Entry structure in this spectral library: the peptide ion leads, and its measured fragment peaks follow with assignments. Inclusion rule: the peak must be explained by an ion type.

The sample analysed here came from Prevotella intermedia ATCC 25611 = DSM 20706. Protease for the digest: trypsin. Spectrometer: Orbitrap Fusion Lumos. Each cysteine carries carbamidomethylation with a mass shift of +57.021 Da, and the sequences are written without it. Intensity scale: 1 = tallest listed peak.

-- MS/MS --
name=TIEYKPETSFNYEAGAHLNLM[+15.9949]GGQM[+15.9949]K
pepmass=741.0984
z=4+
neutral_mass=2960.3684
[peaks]
110.071  0.025 = H immonium
120.080  0.109 = F immonium
129.102  0.352 = y1-H2O
136.075  0.093 = Y immonium
147.113  0.020 = y1
187.144  1.000 = a2
215.139  0.259 = b2
227.102  0.029 = internal PE
230.150  0.019 = y2-CH4SO
262.118  0.023 = internal FN
265.118  0.063 = internal EY-CO
292.166  0.065 = internal YK
293.113  0.036 = internal EY
294.148  0.027 = y2
328.151  0.030 = internal PET
344.182  0.054 = b3
403.198  0.027 = internal EYK-H2O
421.208  0.020 = internal EYK
472.252  0.027 = y5-CH4SO
507.246  0.026 = b4
516.253  0.017 = b9-H2O^2+
536.249  0.062 = y5
548.781  0.019 = y10-CH4SO^2+
580.781  0.040 = y10^2+
612.812  0.033 = y12-CH4SO^2+
619.288  0.032 = y6-CH4SO
644.810  0.055 = y12^2+
648.329  0.075 = y13-CH4SO^2+
676.293  0.038 = internal PETSFN
680.329  0.130 = y13^2+
683.286  0.028 = y6
712.850  0.069 = y14-CH4SO^2+
732.367  0.021 = y7-CH4SO
735.845  0.044 = y14-H2O^2+
744.849  0.104 = y14^2+
776.357  0.019 = y21^3+
794.382  0.064 = y15-CH4SO^2+
796.372  0.020 = y7
817.372  0.031 = y15-H2O^2+
819.049  0.028 = y22^3+
826.381  0.087 = y15^2+
846.412  0.066 = y8-CH4SO
851.403  0.074 = y16-CH4SO^2+
857.392  0.017 = b15-NH3^2+
883.404  0.075 = y16^2+
910.412  0.102 = y8
916.419  0.032 = y24^3+
948.430  0.017 = y17-NH3^2+
959.496  0.051 = y9-CH4SO
1000.456  0.017 = y18^2+
1018.971  0.027 = y19-CH4SO^2+
1023.494  0.059 = y9
1031.504  0.037 = b9-H2O
1049.510  0.060 = b9
1050.975  0.022 = y19^2+
1083.501  0.019 = b19^2+
1115.500  0.032 = y20^2+
1132.024  0.160 = y21-CH4SO^2+
1155.016  0.018 = y21-H2O^2+
1155.513  0.059 = y21-NH3^2+
1160.556  0.035 = y10
1164.023  0.148 = y21^2+
1224.610  0.026 = y12-CH4SO
1288.608  0.017 = y12
1295.646  0.021 = y13-CH4SO
1310.621  0.040 = b11
1359.646  0.026 = y13
Est. probability: 99%

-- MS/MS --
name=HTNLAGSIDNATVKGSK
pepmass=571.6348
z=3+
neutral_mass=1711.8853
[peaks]
110.071  0.478 = H immonium
129.102  0.493 = y1-H2O
130.086  0.101 = y1-NH3
145.061  0.060 = internal GS
147.112  0.214 = y1
173.128  0.119 = internal SI-CO
201.123  0.117 = internal SI
216.098  0.128 = internal TN
229.118  0.128 = internal ID
230.077  0.120 = internal DN
239.114  0.341 = b2
258.144  0.076 = internal GSI
269.142  0.150 = b5^2+
273.155  0.060 = y3-H2O
291.166  0.335 = y3
297.653  0.073 = b6^2+
329.182  0.092 = internal TNL
332.162  0.084 = b7-H2O^2+
341.169  0.111 = b7^2+
345.711  0.093 = y7^2+
353.155  0.160 = b3
373.171  0.084 = internal GSID
388.705  0.116 = b8-H2O^2+
401.252  0.100 = y4-H2O
402.732  0.137 = y8^2+
419.261  0.473 = y4
438.246  0.068 = a4
448.230  0.072 = b4-H2O
460.246  0.183 = y9^2+
466.241  0.537 = b4
516.788  0.094 = y10^2+
518.330  0.290 = y5
519.267  0.121 = b5-H2O
537.278  0.454 = b5
538.758  0.094 = b11-H2O^2+
547.764  0.107 = b11^2+
565.633  0.290 = precursor-H2O^3+
576.289  0.081 = b6-H2O
588.812  0.070 = y12^2+
594.299  0.492 = b6
601.367  0.097 = y6-H2O
619.377  0.822 = y6
624.335  0.116 = y13^2+
653.336  0.087 = a7
663.321  0.942 = b7-H2O
681.331  0.851 = b7
690.414  0.427 = y7
737.894  0.110 = y15^2+
766.419  0.057 = a8
776.403  0.130 = b8-H2O
787.433  0.139 = y8-NH3
788.424  0.089 = y16^2+
794.413  0.150 = b8
804.457  0.487 = y8
891.432  0.099 = b9-H2O
901.477  0.066 = y9-H2O
902.458  0.425 = y9-NH3
909.442  0.357 = b9
919.484  1.000 = y9
1014.555  0.060 = y10-H2O
1015.542  0.068 = y10-NH3
1023.480  0.123 = b10
1032.568  0.171 = y10
1159.592  0.061 = y12-NH3
1176.619  0.181 = y12
Est. probability: 99%